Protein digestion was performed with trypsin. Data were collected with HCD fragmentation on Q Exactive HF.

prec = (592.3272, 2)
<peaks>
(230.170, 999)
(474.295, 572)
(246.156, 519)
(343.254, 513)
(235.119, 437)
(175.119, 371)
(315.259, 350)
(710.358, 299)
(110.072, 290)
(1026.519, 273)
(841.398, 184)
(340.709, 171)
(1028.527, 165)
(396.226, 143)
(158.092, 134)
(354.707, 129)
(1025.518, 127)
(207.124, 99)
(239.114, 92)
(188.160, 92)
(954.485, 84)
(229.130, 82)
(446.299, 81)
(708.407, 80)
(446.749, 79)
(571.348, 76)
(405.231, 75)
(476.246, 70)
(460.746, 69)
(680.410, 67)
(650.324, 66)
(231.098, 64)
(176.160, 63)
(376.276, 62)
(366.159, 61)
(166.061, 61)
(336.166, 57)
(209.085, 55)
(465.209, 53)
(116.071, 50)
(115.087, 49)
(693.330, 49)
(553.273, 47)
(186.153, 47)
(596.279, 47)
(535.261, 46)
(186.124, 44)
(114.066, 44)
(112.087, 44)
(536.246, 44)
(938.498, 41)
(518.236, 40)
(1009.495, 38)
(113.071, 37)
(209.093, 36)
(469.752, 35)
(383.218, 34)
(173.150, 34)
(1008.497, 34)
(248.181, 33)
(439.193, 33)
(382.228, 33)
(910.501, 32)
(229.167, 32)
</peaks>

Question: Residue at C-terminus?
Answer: Arginine (R).

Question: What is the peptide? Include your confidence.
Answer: (tmt)-IMPHTEAR (high, 99%)

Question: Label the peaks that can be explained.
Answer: 110.072: Imm-H; 112.087: Imm-R-NH3; 158.092: y1-NH3; 175.119: y1; 207.124: int. PH-CO; 229.130: y2-NH3; 230.170: cleaved tag; 231.098: int. TE; 235.119: int. PH; 239.114: int. HT; 246.156: y2; 315.259: a1; 336.166: int. PHT; 343.254: b1; 354.707: b4++; 366.159: int. MPH; 396.226: b5-H2O++; 405.231: b5++; 439.193: int. HTEA; 446.299: a2; 460.746: b6-H2O++; 465.209: int. PHTE; 469.752: b6++; 474.295: b2; 476.246: y4; 536.246: int. PHTEA; 571.348: b3; 596.279: y5-NH3; 680.410: a4; 693.330: y6-NH3; 708.407: b4; 710.358: y6; 841.398: y7; 910.501: a6; 938.498: b6